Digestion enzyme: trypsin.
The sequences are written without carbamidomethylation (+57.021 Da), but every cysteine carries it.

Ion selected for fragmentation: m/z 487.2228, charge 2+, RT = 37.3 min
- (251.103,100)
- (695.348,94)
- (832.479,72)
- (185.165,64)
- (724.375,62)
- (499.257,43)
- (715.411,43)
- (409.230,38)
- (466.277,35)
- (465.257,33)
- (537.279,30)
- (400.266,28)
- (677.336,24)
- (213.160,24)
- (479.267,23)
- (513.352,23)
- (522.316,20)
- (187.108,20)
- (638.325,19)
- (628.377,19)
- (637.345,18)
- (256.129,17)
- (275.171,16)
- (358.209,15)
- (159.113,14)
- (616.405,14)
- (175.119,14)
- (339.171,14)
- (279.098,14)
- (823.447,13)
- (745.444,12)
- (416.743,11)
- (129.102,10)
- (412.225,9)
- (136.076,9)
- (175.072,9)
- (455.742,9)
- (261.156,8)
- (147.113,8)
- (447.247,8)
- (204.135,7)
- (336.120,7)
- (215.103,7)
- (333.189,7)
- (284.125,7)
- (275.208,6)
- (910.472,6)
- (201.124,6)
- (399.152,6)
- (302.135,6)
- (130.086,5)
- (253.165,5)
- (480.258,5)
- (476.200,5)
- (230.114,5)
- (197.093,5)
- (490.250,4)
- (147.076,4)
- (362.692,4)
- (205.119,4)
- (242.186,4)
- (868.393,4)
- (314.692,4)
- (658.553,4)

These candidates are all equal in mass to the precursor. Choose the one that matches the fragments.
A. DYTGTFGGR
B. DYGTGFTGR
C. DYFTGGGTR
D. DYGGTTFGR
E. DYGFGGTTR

B = DYGTGFTGR. Matching b and y ions: 4 for A, 8 for B, 4 for C, 6 for D and 5 for E.

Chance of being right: 0.99
Fragment annotation: 175.119 [y1], 333.189 [y3], 480.258 [y4], 537.279 [y5], 638.325 [y6], 695.348 [y7], 279.098 [b2], 336.120 [b3], 677.336 [y7-H2O], 339.171 [y7-H2O 2+], 251.103 [a2], 136.076 [imm. Y]